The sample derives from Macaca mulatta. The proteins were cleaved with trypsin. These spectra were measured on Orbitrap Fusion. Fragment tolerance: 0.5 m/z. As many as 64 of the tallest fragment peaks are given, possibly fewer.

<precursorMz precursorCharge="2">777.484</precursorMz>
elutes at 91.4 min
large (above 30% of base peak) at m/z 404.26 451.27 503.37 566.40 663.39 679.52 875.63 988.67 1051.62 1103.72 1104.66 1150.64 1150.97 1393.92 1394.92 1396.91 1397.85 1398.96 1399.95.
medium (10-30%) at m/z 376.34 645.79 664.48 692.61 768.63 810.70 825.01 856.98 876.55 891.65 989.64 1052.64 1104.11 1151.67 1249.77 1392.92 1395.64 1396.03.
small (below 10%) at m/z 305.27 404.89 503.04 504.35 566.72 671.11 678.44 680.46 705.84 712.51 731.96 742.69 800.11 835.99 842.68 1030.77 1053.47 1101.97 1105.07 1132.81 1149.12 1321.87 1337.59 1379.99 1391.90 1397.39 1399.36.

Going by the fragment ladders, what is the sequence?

The precursor sits at m/z 777.484 with charge 2+, so the neutral mass is 1552.953 Da.

y series | from C-terminus | start H2O + H+ (19.018):
y1 451.27: +432.25 = K(+304.21)
y2 566.40: +115.13 = D
y3 679.52: +113.12 = L/I
y5 891.65: +212.13 = a mass that would fit D + P, or L/I + V
y6 1051.62: +159.97 = C(+57.02)
y7 1150.64: +99.02 = V
MH+ exceeds the last y ion by 403.32, corresponding to V with the terminal +304.21

b ions in order from the N-terminus, measured from a proton (1.007):
b1 404.26: +403.25 = V with the terminal +304.21
b2 503.37: +99.11 = V
b3 663.39: +160.02 = C(+57.02)
b5 875.63: +212.24 = a mass that would fit D + P, or L/I + V
b6 988.67: +113.04 = L/I
b7 1103.72: +115.05 = D
MH+ less water exceeds the last b ion by 432.23, corresponding to K(+304.21)

Reading, N- to C-terminus: (+304.21)-VVC(+57.02)[212.24 Da]LDK(+304.21) (unresolved stretches are given as masses). Each L may be isoleucine.

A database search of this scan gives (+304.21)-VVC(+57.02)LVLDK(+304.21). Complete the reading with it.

212.24 = LV (calculated 212.152)
Peptide mass: 1552.951 Da (calculated).

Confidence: firm, 99%
Peak labels:
mz,ion
1103.72,b7
451.27,y1
679.52,y3
875.63,b5
404.26,b1
566.40,y2
503.37,b2
1150.64,y7
663.39,b3
1051.62,y6
988.67,b6
876.55,b5 isotope
1052.64,y6 isotope
891.65,y5
664.48,b3 isotope
989.64,b6 isotope
768.63,precursor-H2O++
376.34,a1
1132.81,y7-H2O
680.46,y3 isotope
504.35,b2 isotope